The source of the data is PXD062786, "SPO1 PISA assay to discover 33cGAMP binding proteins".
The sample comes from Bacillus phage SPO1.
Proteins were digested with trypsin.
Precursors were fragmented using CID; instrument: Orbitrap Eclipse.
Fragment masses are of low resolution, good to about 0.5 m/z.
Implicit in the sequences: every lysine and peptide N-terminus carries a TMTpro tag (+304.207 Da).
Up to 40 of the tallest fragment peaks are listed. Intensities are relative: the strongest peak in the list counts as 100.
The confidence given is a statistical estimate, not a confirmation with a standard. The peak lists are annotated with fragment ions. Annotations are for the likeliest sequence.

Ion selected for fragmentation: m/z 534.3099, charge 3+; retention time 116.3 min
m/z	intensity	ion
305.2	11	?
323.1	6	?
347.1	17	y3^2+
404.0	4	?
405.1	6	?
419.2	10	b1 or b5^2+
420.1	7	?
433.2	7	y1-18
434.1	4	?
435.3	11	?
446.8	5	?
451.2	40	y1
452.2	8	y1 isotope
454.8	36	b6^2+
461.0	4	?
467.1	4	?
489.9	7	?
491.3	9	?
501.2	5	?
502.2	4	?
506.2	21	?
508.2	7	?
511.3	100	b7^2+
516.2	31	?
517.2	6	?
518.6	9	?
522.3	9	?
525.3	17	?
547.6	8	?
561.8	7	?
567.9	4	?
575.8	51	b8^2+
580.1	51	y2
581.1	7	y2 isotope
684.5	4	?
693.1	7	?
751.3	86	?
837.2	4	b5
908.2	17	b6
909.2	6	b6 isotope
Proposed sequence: NGVDFAIEK, confident, 99%
Elemental formula: C60[13C]14H119N13[15N]4O21; Calculated mass: 1599.9118 Da; Explained intensity: 54%; Cleavages seen: 4 of 8; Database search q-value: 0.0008; From protein: Gp34.56 (34.56, B6V306); Location: 75-83; Species: Bacillus phage